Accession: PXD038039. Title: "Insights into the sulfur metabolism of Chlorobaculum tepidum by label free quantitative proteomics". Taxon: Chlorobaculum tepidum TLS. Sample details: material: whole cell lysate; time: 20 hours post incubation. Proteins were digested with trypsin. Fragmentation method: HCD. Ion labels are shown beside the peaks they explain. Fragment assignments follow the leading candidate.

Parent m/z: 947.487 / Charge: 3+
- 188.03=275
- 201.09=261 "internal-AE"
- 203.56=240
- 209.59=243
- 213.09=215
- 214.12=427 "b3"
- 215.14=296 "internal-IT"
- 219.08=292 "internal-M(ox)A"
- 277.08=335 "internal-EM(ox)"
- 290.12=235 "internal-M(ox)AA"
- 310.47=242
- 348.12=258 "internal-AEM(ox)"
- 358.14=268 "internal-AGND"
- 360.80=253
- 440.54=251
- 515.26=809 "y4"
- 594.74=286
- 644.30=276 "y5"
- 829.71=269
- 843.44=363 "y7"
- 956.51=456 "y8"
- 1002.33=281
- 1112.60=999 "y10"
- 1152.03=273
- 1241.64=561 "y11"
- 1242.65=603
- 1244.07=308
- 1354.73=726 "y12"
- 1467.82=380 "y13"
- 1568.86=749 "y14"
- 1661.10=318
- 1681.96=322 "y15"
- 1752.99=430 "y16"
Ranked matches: {"AAAEM(ox)AAGNDAVAITLLEGVLAKEPENR": "90%"}
Modified residues: oxidation on M5
Chemical formula: C120H202N34O43S
Calculated mass: 2839.4386 Da
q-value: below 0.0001
Source protein: Thioredoxin (CT1215, Q8KD40)
Protein's organism: Chlorobaculum tepidum
Measured neutral mass: 2839.439 Da
Order taken from the database: E4-V12, G19-V20, A22-K23, P25-R28